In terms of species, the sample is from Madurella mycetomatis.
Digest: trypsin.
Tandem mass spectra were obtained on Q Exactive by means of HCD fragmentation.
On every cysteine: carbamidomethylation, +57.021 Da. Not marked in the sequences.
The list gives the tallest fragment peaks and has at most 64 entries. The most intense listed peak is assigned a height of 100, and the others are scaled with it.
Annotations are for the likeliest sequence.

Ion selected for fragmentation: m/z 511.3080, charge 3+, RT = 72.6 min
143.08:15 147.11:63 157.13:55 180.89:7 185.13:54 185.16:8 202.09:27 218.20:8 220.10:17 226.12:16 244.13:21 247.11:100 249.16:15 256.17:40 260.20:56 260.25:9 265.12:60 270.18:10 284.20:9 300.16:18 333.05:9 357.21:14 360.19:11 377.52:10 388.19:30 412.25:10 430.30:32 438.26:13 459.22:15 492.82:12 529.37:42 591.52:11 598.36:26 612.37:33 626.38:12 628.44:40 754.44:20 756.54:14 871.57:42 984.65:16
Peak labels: 147.11 y1 +K | 260.20 y2 +L | 430.30 y4 +GI | 529.37 y5 +V | 628.44 y6 +V | 756.54 y7 +K | 871.57 y8 +D | 984.65 y9 +L | 492.82 y9²⁺ | 388.19 b3-H2O | 459.22 b4-H2O | 265.12 a2 | 143.08 internal AA | 157.13 internal LA-CO | 185.13 internal LA | 244.13 internal DK | 256.17 internal LAA | 270.18 internal VGI | 284.20 internal GIL | 300.16 internal ALD | 357.21 internal LDK
ID: EYLAALDKVVGILK, 99%
Monoisotopic mass: 1530.9021 Da
Error: +0.0 ppm
Explained intensity: 65%
Cleavages seen: 8 of 13
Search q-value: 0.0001
Organism: Madurella mycetomatis
Precursor neutral mass: 1530.902 Da